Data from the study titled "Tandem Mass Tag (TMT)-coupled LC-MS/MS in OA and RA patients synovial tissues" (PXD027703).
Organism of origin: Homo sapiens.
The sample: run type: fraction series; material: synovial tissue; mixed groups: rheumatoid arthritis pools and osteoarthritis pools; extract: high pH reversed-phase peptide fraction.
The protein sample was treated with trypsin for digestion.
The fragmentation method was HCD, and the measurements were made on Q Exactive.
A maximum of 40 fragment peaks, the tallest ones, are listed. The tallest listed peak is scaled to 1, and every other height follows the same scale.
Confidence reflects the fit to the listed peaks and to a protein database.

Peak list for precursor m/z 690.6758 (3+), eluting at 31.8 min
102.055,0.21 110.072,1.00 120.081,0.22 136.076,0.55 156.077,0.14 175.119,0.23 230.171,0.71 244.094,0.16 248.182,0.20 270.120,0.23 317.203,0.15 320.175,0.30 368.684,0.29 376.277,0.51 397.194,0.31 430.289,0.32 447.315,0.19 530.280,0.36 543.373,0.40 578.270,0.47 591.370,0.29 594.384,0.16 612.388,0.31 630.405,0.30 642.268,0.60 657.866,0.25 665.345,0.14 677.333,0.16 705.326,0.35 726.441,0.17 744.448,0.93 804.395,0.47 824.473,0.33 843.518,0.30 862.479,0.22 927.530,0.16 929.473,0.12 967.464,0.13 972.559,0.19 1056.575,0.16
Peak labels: 102.06 = immonium E; 110.07 = immonium H; 230.17 = intact tag; 270.12 = y2; 317.20 = b1; 430.29 = b2; 543.37 = b3; 578.27 = y5-CH4SO; 612.39 = b4-H2O; 630.41 = b4; 642.27 = y5; 726.44 = b5-H2O; 744.45 = b5; 843.52 = b6; 972.56 = b7
Putative IDs:
1. (+229.16)-SLLSNVEGDNAVPM(+15.99)QHN, 0.95
2. (+229.16)-SLLSNVEGDNAVP(+15.99)MQHN, 0.05
The fragments leave the site open.
Modifications: a TMT 6/10/11-plex tag on the N-terminus and oxidation on M14
Elemental formula: C83[13C]4H141N24[15N]O31S
Error: +0.2 ppm
Explained intensity: 50%
Bond coverage: 9 of 16
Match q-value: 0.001
From protein: Carbonic anhydrase 1 (CA1, P00915)
Location: 229-245
Peptide ends: one end was not made by the enzyme
Residues whose order the peaks leave open: G8-V12, P13-Q15, H16-N17